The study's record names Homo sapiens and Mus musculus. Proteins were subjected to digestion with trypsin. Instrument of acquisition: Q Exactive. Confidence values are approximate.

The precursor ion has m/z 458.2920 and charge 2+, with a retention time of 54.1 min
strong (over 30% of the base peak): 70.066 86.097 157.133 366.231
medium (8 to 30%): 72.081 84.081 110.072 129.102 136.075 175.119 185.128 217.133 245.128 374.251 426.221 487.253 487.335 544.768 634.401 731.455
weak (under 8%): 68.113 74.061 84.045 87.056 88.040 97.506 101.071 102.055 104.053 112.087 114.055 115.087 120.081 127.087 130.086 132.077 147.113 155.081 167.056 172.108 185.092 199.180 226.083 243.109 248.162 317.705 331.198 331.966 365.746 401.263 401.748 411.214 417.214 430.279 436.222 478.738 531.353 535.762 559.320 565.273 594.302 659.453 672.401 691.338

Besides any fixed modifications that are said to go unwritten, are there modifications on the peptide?
No.

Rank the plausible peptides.
1. LAPFIAKR, probability 0.99

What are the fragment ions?
- 175.119: y1
- 374.251: y3
- 487.335: y4
- 634.401: y5
- 317.705: y5++
- 731.455: y6
- 366.231: y6++
- 401.748: y7++
- 185.128: b2
- 157.133: a2
- 217.133: int PF-CO
- 245.128: int PF
- 70.066: imm. P
- 84.081: imm. K-NH3
- 86.097: imm. L/I
- 112.087: imm. R-NH3
- 120.081: imm. F

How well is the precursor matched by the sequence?
The error is -0.8 ppm, given a calculated m/z of 458.2924.

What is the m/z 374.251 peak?
mz=374.251; ion=y3; description=the last 3 residues (AKR), charge 1+

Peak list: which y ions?
y1, y3, y4, y5, y6 and y7.

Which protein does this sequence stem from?
Ferrochelatase, mitochondrial (FECH, P22830, Homo sapiens), residues 107 to 114 (not unique: other genes encoding it, 1).